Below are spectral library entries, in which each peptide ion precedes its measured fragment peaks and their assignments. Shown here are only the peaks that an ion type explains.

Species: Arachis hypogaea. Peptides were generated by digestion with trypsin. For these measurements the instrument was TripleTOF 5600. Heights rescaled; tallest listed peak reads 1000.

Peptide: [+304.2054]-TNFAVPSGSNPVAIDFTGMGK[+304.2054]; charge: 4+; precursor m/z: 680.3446
BEGIN PEAKS
(268.165 219) int. AVP
(329.146 154) int. PSGS
(406.258 233) b1+
(443.185 233) int. PSGSN
(451.316 640) y1+
(508.345 563) y2+
(520.299 673) b2+
(639.365 421) y3+
(667.372 579) b3+
(696.403 282) y4+
(738.400 1000) b4+
(779.419 295) y5-H2O+
(797.445 263) y5+
(809.473 126) a5+
(837.498 311) b5+
(1059.547 248) y7+
(1243.655 163) y9+
END PEAKS
Confidence in the match: high

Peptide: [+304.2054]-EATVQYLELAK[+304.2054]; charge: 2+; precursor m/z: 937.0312
BEGIN PEAKS
(136.076 22) immonium Y
(305.210 57) tag ion
(434.256 93) b1+
(451.306 104) y1+
(477.291 31) a2+
(505.285 53) b2+
(522.341 25) y2+
(588.318 26) b3-H2O+
(606.345 18) b3+
(635.433 62) y3+
(687.392 35) b4-H2O+
(705.404 108) b4+
(764.472 52) y4+
(833.459 49) b5+
(877.542 54) y5+
(928.019 49) p-H2O++
(996.506 35) b6+
(1040.617 32) y6+
(1109.599 40) b7+
(1168.689 35) y7+
(1238.643 81) b8+
(1267.743 18) y8+
(1351.748 72) b9+
(1368.783 31) y9+
(1422.766 31) b10+
(1422.830 22) y10-NH3+
(1423.789 18) b10+ iso1
(1439.862 26) y10+
(1873.073 1000) p+
END PEAKS
Confidence in the match: high

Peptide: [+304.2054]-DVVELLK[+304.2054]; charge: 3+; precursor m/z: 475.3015
BEGIN PEAKS
(102.056 30) immonium E
(201.124 24) int. VE-CO
(229.121 38) int. VE
(305.207 42) tag ion
(420.237 1000) b1+
(451.314 319) y1+
(491.309 86) a2+
(519.307 556) b2+
(564.393 120) y2+
(590.393 47) a3+
(618.370 248) b3+
(619.362 24) b3+ iso1
(677.491 48) y3+
(719.413 58) a4+
(747.406 221) b4+
(788.530 13) y4-H2O+
(806.533 30) y4+
(832.507 12) a5+
(860.513 31) b5+
END PEAKS
Confidence in the match: high